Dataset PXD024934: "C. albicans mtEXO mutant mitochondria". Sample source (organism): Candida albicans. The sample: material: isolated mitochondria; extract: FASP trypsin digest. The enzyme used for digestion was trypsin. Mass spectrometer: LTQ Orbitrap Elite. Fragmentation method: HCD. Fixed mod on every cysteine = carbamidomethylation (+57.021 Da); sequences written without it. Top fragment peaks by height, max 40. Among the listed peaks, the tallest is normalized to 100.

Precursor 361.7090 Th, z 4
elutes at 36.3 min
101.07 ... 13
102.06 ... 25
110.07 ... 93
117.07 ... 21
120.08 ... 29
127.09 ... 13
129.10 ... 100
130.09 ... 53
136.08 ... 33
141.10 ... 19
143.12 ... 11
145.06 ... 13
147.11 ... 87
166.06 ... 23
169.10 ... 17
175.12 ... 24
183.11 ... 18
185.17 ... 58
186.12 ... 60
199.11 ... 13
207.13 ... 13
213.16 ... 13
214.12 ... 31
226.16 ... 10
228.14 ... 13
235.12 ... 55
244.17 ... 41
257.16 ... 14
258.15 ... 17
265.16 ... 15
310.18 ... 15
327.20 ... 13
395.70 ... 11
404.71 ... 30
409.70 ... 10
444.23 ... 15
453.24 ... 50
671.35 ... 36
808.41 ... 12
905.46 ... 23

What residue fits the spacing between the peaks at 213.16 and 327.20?
Observed 114.04, residue mass 114.04, matched to asparagine (N).

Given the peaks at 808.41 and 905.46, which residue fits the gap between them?
That is a gap of 97.05, so it matches proline (P) (residue mass 97.05).

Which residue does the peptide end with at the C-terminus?
K (lysine).

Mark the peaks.
m/z 129.10: y1-18
m/z 110.07: H immonium
m/z 147.11: y1
m/z 186.12: NV-28 internal
m/z 185.17: a2
m/z 235.12: PH internal
m/z 130.09: y1-17
m/z 453.24: y8^2
m/z 671.35: y6
m/z 214.12: NV internal
m/z 404.71: y7^2
m/z 905.46: y8
m/z 258.15: y2-17
m/z 444.23: y8-18^2
m/z 310.18: b3-17
m/z 257.16: y2-18
m/z 213.16: b2
m/z 207.13: PH-28 internal
m/z 101.07: Q immonium
m/z 327.20: b3
m/z 228.14: LN internal
m/z 808.41: y7
m/z 395.70: y7-18^2

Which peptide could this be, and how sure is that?
VLNVIPHSTAHQK (near certain, 99%)

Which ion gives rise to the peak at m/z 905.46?
That peak, m/z 905.46, is y8: the last 8 residues (PHSTAHQK), charge 1+.

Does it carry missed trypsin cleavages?
No missed sites.